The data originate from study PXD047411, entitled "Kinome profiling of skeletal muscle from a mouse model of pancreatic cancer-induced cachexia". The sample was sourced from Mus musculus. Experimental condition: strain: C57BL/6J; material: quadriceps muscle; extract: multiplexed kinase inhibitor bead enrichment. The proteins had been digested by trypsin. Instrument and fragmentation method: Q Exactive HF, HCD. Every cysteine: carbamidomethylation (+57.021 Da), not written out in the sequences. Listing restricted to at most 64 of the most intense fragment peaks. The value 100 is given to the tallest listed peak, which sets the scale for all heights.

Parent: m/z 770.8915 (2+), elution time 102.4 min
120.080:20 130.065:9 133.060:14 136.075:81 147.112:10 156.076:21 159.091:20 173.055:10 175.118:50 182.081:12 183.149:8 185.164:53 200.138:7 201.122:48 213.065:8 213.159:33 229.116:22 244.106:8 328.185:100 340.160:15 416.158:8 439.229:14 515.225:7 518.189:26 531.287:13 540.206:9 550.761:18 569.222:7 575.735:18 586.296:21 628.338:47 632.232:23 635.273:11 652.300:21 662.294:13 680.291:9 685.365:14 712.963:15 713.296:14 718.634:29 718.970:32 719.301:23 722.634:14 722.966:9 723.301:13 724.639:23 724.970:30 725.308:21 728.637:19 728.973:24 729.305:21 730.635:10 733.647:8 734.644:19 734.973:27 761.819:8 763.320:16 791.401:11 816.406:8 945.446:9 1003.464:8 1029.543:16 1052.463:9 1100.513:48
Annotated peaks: y1 +H = 156.076, y3 +ME = 416.158, y4 +V = 515.225, y5 +F = 662.294, y10 = 1003.464, y11 +P = 1100.513, y11(2+) = 550.761, b2 +VI = 213.159, b3 +D = 328.185, a2 = 185.164, int(PGGGA) = 340.160, int(PGGGAV) = 439.229, Imm-F = 120.080
Proposed sequence: VIDLPGGGAVFVMEH
Probability: 99%
Modifications: none
Calculated monoisotopic mass: 1539.7755 Da
Precursor mass error: -4.6 ppm
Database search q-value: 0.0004
Source protein: Fructosamine-3-kinase (Fn3k, Q9ER35)
Residues: 76-90
Stretches of unproven order: V1-I2, G6-V10, M13-E14